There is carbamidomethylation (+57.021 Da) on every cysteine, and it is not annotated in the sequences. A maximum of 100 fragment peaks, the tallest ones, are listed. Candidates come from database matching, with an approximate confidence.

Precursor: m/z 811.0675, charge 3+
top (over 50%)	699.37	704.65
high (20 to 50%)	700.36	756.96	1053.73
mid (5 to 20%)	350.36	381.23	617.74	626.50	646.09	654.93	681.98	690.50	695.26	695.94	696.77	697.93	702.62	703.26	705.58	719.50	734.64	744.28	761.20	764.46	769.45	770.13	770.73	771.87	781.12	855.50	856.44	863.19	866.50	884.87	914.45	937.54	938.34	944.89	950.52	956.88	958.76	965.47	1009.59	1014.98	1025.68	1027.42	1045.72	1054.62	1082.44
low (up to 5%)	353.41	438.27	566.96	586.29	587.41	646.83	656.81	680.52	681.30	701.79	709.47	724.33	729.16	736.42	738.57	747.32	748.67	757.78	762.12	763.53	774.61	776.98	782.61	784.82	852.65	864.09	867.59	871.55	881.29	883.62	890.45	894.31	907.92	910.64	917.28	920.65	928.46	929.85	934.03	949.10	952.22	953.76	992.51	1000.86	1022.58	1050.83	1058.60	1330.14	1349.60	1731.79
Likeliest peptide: KPVGSETSQAKGEKNGM[Dioxidation]TFSSTK
Chance of being right: 0.20
Other candidates: AQRLNQNLAPAGM[Oxidation]INSHSYSSR, probability 0.05
The evidence is split between these peptides.
Identified fragments under the best match: 699.37 b7; 1053.73 y20^2; 700.36 b7 M+1; 703.26 y20^3; 350.36 b7^2; 1025.68 y19^2; 914.45 b9; 890.45 y8

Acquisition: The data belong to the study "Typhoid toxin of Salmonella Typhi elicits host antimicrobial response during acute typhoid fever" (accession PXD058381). This sample is of Homo sapiens origin. Peptides were generated by digestion with trypsin. Spectra were recorded on LTQ Orbitrap Elite using CID fragmentation. MS2 resolution: low (0.5 m/z tolerance).